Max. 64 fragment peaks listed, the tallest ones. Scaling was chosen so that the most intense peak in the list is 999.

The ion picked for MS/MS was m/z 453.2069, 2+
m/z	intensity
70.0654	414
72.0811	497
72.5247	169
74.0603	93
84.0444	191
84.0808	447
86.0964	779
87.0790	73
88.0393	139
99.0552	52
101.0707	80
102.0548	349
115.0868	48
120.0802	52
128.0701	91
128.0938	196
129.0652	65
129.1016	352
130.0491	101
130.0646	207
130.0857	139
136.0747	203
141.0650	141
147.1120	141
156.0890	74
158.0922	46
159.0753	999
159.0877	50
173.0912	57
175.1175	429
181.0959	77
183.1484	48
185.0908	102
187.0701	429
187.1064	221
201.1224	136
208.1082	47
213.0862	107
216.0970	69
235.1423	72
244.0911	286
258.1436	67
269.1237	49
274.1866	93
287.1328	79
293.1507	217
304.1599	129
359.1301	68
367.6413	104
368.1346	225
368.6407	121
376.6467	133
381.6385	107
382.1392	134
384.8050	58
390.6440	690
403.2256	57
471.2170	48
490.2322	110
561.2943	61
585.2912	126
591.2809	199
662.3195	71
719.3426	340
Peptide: DAGATWER
Confidence: 0.99
Close rivals: -
Theoretical neutral mass: 904.4039 Da; Backbone bonds with an ion: 6 of 7; Protein's organism: Nitrospira moscoviensis; Stretches of unproven order: D1-A2
Annotated peaks:
70.0654	414	n/a
72.0811	497	n/a
72.5247	169	n/a
74.0603	93	T immonium
84.0444	191	E-H2O immonium
84.0808	447	n/a
86.0964	779	n/a
87.0790	73	n/a
88.0393	139	a1
99.0552	52	n/a
101.0707	80	n/a
102.0548	349	E immonium
115.0868	48	n/a
120.0802	52	n/a
128.0701	91	n/a
128.0938	196	n/a
129.0652	65	n/a
129.1016	352	n/a
130.0491	101	n/a
130.0646	207	n/a
130.0857	139	n/a
136.0747	203	n/a
141.0650	141	n/a
147.1120	141	n/a
156.0890	74	n/a
158.0922	46	y1-NH3
159.0753	999	a2
159.0877	50	W immonium
173.0912	57	n/a
175.1175	429	y1
181.0959	77	n/a
183.1484	48	n/a
185.0908	102	n/a
187.0701	429	b2
187.1064	221	n/a
201.1224	136	n/a
208.1082	47	n/a
213.0862	107	n/a
216.0970	69	a3
235.1423	72	n/a
244.0911	286	b3
258.1436	67	n/a
269.1237	49	n/a
274.1866	93	n/a
287.1328	79	y2-NH3
293.1507	217	n/a
304.1599	129	y2
359.1301	68	n/a
367.6413	104	n/a
368.1346	225	n/a
368.6407	121	n/a
376.6467	133	n/a
381.6385	107	n/a
382.1392	134	n/a
384.8050	58	n/a
390.6440	690	n/a
403.2256	57	n/a
471.2170	48	n/a
490.2322	110	y3
561.2943	61	n/a
585.2912	126	n/a
591.2809	199	y4
662.3195	71	y5
719.3426	340	y6

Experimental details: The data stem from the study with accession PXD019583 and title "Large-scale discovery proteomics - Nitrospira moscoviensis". The sample was obtained from Nitrospira moscoviensis. Peptides were generated by digestion with trypsin. Note that the instrument was Q Exactive.